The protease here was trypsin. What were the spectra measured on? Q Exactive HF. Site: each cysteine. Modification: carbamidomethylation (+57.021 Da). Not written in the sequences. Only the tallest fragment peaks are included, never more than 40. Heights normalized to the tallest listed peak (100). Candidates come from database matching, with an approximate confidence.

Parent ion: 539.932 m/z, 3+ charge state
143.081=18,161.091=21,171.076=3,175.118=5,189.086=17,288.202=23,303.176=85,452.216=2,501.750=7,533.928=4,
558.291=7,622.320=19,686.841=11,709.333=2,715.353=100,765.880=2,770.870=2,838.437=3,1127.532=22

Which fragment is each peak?
- 175.12: y1 +R
- 303.18: y2 +Q
- 452.22: y7++
- 501.75: y8++ +V
- 558.29: y9++ +I
- 622.32: y10++ +Q
- 686.84: y11++ +E
- 765.88: y13++ +TG
- 189.09: b2 +ST
- 715.35: b7
- 171.08: b2-H2O
- 161.09: a2
- 533.93: parent-H2O+++

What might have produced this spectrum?
STGEQIVREAEDQR
Reliability: 99%
Could also be: none close

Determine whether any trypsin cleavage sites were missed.
It contains 1, located after R8.

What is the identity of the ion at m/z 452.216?
m/z 452.216 = y7++; the last 7 residues (REAEDQR), charge 2+.

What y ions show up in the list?
y1, y2, y7, y8, y9, y10, y11 and y13.